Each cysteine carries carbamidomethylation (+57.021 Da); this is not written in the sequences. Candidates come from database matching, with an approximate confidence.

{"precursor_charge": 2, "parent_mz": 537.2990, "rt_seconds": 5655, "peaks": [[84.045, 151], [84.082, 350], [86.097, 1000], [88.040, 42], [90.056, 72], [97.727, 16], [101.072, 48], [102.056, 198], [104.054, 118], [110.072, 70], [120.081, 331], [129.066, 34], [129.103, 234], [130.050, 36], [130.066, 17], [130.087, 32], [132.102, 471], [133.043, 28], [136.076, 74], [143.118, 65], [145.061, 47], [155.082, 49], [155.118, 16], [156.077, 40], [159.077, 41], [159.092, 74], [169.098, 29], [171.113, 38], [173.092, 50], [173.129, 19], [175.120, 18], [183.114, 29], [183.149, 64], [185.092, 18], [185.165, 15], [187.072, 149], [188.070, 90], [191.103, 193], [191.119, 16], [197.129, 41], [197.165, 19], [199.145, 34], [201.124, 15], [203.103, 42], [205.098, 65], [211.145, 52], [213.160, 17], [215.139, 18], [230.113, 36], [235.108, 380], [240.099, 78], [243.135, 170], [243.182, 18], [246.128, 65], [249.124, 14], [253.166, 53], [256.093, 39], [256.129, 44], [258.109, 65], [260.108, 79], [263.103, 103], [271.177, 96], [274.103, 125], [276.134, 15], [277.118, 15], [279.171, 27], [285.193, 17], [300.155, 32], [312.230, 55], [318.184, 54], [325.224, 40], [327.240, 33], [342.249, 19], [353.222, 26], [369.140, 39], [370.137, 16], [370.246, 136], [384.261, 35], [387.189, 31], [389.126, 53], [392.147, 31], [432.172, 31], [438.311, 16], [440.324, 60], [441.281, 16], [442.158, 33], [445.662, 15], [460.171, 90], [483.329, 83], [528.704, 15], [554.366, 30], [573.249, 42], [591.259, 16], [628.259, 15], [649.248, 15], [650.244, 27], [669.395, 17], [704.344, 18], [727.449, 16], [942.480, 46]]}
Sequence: [Carbamyl]-KVVIADSGEL
Conf.: 0.80
Also possible: none found
Measured neutral mass: 1072.583 Da
Peak identities: 132.102 is y1 +L | 591.259 is y6 | 704.344 is y7 +I | 271.177 is b2 +[Carbamyl]-KV | 370.246 is b3 +V | 483.329 is b4 +I | 554.366 is b5 +A | 669.395 is b6 +D | 942.480 is b9 +SGE | 243.135 is y2-H2O | 300.155 is y3-H2O | 387.189 is y4-H2O | 573.249 is y6-H2O | 253.166 is b2-H2O | 353.222 is b3-NH3 | 243.182 is a2 | 342.249 is a3 | 256.093 is int. ADS-H2O | 274.103 is int. ADS | 312.230 is int. VVI | 84.045 is Imm-E-H2O | 84.082 is Imm-K-NH3 | 86.097 is Imm-L/I | 88.040 is Imm-D | 102.056 is Imm-E

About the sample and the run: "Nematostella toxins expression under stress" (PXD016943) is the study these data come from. The sample material stems from Nematostella vectensis. The sample: material: whole polyps (3 females pooled); strain: North Carolina population; treatment: control (20 °C, normal conditions). Digestion: trypsin. Spectra from Q Exactive, fragmentation method HCD.